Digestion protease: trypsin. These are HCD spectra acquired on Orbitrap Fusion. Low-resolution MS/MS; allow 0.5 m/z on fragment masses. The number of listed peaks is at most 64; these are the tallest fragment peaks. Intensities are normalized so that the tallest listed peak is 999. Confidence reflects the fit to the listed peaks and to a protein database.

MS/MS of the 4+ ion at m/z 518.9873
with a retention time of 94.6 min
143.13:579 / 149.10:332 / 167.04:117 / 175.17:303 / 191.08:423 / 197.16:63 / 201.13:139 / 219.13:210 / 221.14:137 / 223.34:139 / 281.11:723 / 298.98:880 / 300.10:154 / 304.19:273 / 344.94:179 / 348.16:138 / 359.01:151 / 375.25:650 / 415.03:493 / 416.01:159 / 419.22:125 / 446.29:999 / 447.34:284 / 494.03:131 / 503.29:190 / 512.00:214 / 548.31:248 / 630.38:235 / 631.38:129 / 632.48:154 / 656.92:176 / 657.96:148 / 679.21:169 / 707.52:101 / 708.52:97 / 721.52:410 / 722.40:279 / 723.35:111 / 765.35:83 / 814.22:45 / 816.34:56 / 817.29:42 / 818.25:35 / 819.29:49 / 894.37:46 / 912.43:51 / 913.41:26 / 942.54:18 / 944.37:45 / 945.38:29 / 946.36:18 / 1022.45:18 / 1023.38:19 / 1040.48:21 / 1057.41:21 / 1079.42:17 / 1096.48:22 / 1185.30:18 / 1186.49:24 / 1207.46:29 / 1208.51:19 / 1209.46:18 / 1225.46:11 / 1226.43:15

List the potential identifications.
CPCAQKICPDPGSDPEGSLR, strong, 95%

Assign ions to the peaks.
  175.17 y1+
  201.13 b2+
  281.11 y5++
  304.19 b3+
  375.25 b4+ or y3+
  503.29 b5+
  944.37 b9+
  945.38 b9+ isotope

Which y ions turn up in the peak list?
y1 and y5.

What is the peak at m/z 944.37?
It is b9+ at m/z 944.37: the first 9 residues (CPCAQKICP), charge 1+.